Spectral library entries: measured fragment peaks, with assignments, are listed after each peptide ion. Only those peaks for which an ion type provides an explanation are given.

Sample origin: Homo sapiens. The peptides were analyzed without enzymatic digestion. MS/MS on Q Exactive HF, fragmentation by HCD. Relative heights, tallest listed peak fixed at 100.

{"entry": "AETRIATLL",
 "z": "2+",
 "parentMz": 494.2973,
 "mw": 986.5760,
 "ions": [[74.061, 5, "imm. T"], [84.045, 6, "imm. E-18"], [86.097, 100, "imm. L/I"], [102.056, 7, "imm. E"], [112.087, 2, "imm. R-17"], [132.102, 34, "y1"], [157.134, 3, "internal-IA-28"], [173.092, 7, "a2"], [185.129, 2, "internal-IA"], [187.144, 19, "internal-TL-28"], [197.129, 1, "internal-TL-18"], [201.087, 7, "b2"], [215.139, 15, "internal-TL"], [245.186, 7, "y2"], [363.201, 1, "b7-18^2+"], [458.236, 3, "b4"], [543.324, 2, "a5"], [571.321, 2, "b5"], [642.357, 4, "b6"], [715.412, 3, "a7"], [725.395, 10, "b7-18"], [743.405, 13, "b7"], [787.506, 4, "y7"], [828.495, 5, "a8"], [856.490, 6, "b8"]]}
Confidence: high